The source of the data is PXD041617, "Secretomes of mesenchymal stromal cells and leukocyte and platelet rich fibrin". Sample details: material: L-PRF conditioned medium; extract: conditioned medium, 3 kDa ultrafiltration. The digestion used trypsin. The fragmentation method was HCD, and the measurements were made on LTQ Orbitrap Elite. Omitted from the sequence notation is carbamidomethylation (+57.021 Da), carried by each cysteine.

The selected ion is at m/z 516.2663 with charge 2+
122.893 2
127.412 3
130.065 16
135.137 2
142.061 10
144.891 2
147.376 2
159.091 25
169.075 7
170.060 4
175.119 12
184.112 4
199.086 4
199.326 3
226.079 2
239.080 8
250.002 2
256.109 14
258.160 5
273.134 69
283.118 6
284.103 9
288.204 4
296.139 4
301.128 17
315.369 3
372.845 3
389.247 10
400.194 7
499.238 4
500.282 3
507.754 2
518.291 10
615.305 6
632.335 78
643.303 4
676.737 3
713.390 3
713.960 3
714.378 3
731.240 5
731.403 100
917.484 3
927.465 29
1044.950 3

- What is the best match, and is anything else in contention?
  NWVNETLR - 99%

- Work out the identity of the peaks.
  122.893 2 unknown
127.412 3 unknown
130.065 16 unknown
135.137 2 unknown
142.061 10 unknown
144.891 2 unknown
147.376 2 unknown
159.091 25 immonium W
169.075 7 unknown
170.060 4 unknown
175.119 12 y1
184.112 4 unknown
199.086 4 unknown
199.326 3 unknown
226.079 2 unknown
239.080 8 unknown
250.002 2 unknown
256.109 14 unknown
258.160 5 unknown
273.134 69 a2
283.118 6 b2-H2O
284.103 9 b2-NH3
288.204 4 y2
296.139 4 unknown
301.128 17 b2
315.369 3 unknown
372.845 3 unknown
389.247 10 y3
400.194 7 b3
499.238 4 unknown
500.282 3 y4-H2O
507.754 2 p-NH3²⁺
518.291 10 y4
615.305 6 y5-NH3
632.335 78 y5
643.303 4 unknown
676.737 3 unknown
713.390 3 y6-H2O
713.960 3 unknown
714.378 3 y6-NH3
731.240 5 unknown
731.403 100 y6
917.484 3 y7
927.465 29 unknown
1044.950 3 unknown

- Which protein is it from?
  Plastin-2 (LCP1, P13796), residues 523 to 530.

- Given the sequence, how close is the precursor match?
  Computed m/z 516.2671, giving -1.5 ppm error.

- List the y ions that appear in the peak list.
  y1, y2, y3, y4, y5, y6 and y7.